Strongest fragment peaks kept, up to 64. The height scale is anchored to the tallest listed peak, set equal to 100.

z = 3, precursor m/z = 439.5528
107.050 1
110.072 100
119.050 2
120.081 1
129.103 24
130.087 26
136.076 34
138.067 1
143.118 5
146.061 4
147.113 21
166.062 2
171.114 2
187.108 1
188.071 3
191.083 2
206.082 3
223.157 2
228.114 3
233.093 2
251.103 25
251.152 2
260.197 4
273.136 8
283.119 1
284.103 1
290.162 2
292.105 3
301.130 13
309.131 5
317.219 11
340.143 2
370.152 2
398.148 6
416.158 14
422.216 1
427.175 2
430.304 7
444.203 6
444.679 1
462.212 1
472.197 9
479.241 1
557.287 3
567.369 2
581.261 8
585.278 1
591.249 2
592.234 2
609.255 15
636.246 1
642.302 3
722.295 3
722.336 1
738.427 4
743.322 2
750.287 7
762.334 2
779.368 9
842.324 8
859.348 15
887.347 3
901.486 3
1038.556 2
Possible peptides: {"DYHYGNHLGLK": "99%"}
Mods: none; Error: +4.3 ppm; Explained intensity: 78%; Bonds covered: 9 of 10; Protein: Flagellar filament outer layer protein FlaA (FUT82_03555, A0A0B7GZY4); Position in protein: 196-206; Neutral mass: 1315.637 Da
Matched peaks: 147.113 -> y1 +K, 260.197 -> y2 +L, 317.219 -> y3 +G, 430.304 -> y4 +L, 567.369 -> y5 +H, 738.427 -> y7 +GN, 901.486 -> y8 +Y, 1038.556 -> y9 +H, 416.158 -> b3 +DYH, 636.246 -> b5 +YG, 750.287 -> b6 +N, 887.347 -> b7 +H, 129.103 -> y1-H2O, 130.087 -> y1-NH3, 398.148 -> b3-H2O, 251.103 -> a2, 722.295 -> a6, 859.348 -> a7, 143.118 -> internal LG-CO, 171.114 -> internal LG, 223.157 -> internal HL-CO, 251.152 -> internal HL, 273.136 -> internal YH-CO, 301.130 -> internal YH, 309.131 -> internal GNH, 422.216 -> internal GNHL, 472.197 -> internal HYGN, 110.072 -> H immonium, 136.076 -> Y immonium

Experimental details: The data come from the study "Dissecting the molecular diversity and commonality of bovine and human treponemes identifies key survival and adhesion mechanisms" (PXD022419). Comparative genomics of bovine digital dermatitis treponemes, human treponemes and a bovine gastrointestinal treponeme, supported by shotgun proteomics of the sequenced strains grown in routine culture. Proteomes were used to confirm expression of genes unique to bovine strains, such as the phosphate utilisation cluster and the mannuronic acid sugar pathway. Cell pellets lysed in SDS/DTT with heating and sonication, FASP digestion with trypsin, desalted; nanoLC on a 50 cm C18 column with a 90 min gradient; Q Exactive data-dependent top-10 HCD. Sample conditions: material: cell pellet. enzyme=trypsin. For these measurements the instrument was Q Exactive.